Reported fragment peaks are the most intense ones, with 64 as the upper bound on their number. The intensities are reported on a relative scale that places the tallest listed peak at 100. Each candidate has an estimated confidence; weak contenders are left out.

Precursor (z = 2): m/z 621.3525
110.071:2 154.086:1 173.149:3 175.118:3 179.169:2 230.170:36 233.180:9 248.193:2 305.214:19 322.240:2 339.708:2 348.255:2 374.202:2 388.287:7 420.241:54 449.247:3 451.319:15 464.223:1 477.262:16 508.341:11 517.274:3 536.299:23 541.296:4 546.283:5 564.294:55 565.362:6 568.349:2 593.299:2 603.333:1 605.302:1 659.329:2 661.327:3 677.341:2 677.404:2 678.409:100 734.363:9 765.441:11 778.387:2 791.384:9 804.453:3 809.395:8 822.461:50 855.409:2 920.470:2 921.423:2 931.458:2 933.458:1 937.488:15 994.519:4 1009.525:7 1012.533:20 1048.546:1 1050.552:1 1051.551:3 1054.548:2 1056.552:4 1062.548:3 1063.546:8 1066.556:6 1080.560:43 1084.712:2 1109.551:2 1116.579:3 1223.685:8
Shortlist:
1. (+304.21)-DGSP(+15.99)GGK(+304.21) 0.90
PTMs: a TMTpro tag on the N-terminus, oxidation on P4 and a TMTpro tag on K7
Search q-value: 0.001
Protein: Collagen alpha-1(III) chain (Col3a1, P08121)
Observed mass: 1240.690 Da
Residues the ladder does not order: none
Marked peaks:
- whole tag, 305.21
- y4^2, 339.71
- b1, 420.24
- y1, 451.32
- b2, 477.26
- y2, 508.34
- a3, 536.30
- b3-18, 546.28
- b3, 564.29
- y3, 565.36
- b4-18, 659.33
- b4, 677.34
- y4, 678.41
- b5, 734.36
- y5, 765.44
- b6, 791.38
- y6-18, 804.45
- y6, 822.46

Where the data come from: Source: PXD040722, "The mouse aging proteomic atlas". The analysed material came from Mus musculus. Sample conditions: strain: C57BL/6J; genotype: wild type; mixed in run: ages 6, 15, 24 and 30 months. Proteolysis was carried out with trypsin. Data acquired on Orbitrap Fusion Lumos.